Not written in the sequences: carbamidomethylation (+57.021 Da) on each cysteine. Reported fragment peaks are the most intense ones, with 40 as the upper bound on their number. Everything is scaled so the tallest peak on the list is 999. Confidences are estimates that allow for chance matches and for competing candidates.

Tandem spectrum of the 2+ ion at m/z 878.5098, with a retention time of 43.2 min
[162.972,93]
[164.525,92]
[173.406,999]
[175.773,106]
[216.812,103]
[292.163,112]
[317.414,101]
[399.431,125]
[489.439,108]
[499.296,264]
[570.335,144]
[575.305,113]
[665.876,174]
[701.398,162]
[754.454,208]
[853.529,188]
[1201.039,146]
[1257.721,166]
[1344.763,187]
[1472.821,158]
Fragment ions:
y5: 570.335
y7: 754.454
y8: 853.529
y12: 1344.763
b5: 499.296
b12: 1257.721
ID: VAQLSQYLVALAPNIR (high)
Theoretical neutral mass: 1755.0043 Da
Precursor error: +0.4 ppm
Explained intensity: 31%
Cleavages seen: 6 of 15
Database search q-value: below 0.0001
Source protein: Hydroxymethylglutaryl-CoA lyase YngG (yngG1, A0A0D8FV52)
Residues: 67-82
Organism: Ferrimicrobium acidiphilum
Precursor neutral mass: 1755.005 Da
Order not shown by the fragments: V1-L4, Q6-L8, A10-L11, P13-R16

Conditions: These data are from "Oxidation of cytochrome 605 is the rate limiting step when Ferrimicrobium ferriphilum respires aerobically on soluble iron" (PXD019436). Organism of origin: Ferrimicrobium acidiphilum DSM 19497. Sample details: strain: DSM 19497; material: cells. Enzymatic digestion was performed using trypsin. Tandem mass spectra were obtained on Orbitrap Fusion by means of HCD fragmentation.